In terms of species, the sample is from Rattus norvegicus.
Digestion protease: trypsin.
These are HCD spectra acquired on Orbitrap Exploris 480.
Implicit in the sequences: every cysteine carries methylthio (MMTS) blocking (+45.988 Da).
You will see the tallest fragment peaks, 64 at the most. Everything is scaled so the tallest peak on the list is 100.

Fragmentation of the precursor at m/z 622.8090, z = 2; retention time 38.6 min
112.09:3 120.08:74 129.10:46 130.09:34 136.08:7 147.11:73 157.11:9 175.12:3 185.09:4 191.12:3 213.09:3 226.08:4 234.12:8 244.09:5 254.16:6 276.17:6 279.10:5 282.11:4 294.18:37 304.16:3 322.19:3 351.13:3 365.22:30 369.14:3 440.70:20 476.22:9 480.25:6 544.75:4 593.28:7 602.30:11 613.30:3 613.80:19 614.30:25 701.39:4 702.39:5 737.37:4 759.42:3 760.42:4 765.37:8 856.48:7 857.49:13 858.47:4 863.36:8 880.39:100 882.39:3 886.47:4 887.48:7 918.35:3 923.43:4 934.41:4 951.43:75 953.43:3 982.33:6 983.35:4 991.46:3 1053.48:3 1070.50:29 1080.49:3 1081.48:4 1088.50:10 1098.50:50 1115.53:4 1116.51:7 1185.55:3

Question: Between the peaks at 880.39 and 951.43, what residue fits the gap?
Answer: Peak-to-peak difference 71.04; matches alanine (A), residue mass 71.04.

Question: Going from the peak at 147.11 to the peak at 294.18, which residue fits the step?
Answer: Taking the difference yields 147.07, in agreement with phenylalanine (F), residue mass 147.07.

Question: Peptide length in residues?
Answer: Residues: 11.

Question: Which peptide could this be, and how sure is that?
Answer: RPGYGAYDAFK (0.99)

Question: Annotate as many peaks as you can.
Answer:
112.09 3 immonium R-17
120.08 74 immonium F
129.10 46 y1-18
130.09 34 y1-17
136.08 7 immonium Y
147.11 73 y1
157.11 9 unknown
175.12 3 unknown
185.09 4 unknown
191.12 3 unknown
213.09 3 unknown
226.08 4 unknown
234.12 8 unknown
244.09 5 unknown
254.16 6 b2
276.17 6 y2-18
279.10 5 internal YD
282.11 4 unknown
294.18 37 y2
304.16 3 unknown
322.19 3 unknown
351.13 3 unknown
365.22 30 y3
369.14 3 unknown
440.70 20 b8(2+)
476.22 9 b9(2+)
480.25 6 y4
544.75 4 y10(2+)
593.28 7 unknown
602.30 11 b6
613.30 3 unknown
613.80 19 prec-18(2+)
614.30 25 prec-17(2+)
701.39 4 unknown
702.39 5 unknown
737.37 4 a7
759.42 3 unknown
760.42 4 unknown
765.37 8 b7
856.48 7 unknown
857.49 13 unknown
858.47 4 unknown
863.36 8 b8-17
880.39 100 b8
882.39 3 unknown
886.47 4 unknown
887.48 7 unknown
918.35 3 unknown
923.43 4 a9
934.41 4 b9-17
951.43 75 b9
953.43 3 unknown
982.33 6 unknown
983.35 4 unknown
991.46 3 y9
1053.48 3 unknown
1070.50 29 y10-18
1080.49 3 b10-18
1081.48 4 b10-17
1088.50 10 y10
1098.50 50 b10
1115.53 4 unknown
1116.51 7 unknown
1185.55 3 unknown

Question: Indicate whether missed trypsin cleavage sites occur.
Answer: No, none.